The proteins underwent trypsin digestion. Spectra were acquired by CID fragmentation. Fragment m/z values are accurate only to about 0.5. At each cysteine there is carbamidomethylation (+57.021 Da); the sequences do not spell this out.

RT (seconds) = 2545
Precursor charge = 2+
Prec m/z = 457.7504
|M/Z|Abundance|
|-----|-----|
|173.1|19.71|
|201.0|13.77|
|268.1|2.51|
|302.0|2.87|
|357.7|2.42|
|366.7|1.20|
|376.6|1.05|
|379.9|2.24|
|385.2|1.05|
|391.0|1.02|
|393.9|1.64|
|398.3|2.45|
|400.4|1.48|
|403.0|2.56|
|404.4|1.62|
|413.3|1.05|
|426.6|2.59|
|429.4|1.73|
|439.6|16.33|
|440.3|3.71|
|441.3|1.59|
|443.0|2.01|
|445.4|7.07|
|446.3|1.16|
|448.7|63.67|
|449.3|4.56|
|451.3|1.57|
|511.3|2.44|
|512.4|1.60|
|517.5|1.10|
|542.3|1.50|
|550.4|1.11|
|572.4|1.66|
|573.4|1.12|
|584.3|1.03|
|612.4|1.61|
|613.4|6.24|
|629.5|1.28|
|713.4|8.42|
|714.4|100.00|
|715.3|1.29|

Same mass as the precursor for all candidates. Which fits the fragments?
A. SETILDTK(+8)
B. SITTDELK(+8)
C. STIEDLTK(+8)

SITTDELK(+8), labeled B. b and y ions matched: 0 for A, 8 for B and 2 for C.

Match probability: 0.95
Marked peaks:
a2 173.1
b2 201.0
y2 268.1
b3 302.0
y6++ 357.7
b4 403.0
p-H2O++ 448.7
y5 613.4
y6 714.4
y6 isotope 715.3